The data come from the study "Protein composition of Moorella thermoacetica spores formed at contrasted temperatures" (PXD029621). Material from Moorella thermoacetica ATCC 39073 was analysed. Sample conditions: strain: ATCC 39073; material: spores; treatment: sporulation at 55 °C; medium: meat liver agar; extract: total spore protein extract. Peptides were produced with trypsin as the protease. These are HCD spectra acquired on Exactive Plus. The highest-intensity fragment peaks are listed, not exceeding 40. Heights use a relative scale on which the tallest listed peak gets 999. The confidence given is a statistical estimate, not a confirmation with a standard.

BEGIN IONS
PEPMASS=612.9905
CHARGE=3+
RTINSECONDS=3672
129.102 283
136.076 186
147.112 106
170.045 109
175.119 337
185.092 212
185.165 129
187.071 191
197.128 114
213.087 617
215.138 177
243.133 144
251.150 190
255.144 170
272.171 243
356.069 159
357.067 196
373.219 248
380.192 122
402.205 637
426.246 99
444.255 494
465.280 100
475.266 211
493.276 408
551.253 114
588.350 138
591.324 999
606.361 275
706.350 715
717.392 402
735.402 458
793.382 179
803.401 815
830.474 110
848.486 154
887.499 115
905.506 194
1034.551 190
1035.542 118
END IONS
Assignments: y5+ at 591.32, y7+ at 803.40, y6+ at 706.35, y7++ at 402.21, int. PD at 213.09, y4+ at 444.26, b6+ at 735.40, b4+ at 493.28, b6-H2O+ at 717.39, y1+ at 175.12, b5+ at 606.36, y3+ at 373.22, y2+ at 272.17, int. PD-CO at 185.09, b4-H2O+ at 475.27, b8+ at 905.51, int. GE at 187.07, int. IH at 251.15, b9+ at 1034.55, a2+ at 215.14, y2-NH3+ at 255.14, b7+ at 848.49, b2+ at 243.13, b5-H2O+ at 588.35, int. HLE at 380.19, b8-H2O+ at 887.50, b7-H2O+ at 830.47, a4+ at 465.28, y4-H2O+ at 426.25
What it could be: {"EIIHLEIGEPDFATPR": 0.99}
Mods: none | Precursor mass error: +4.3 ppm | Matched intensity: 84% | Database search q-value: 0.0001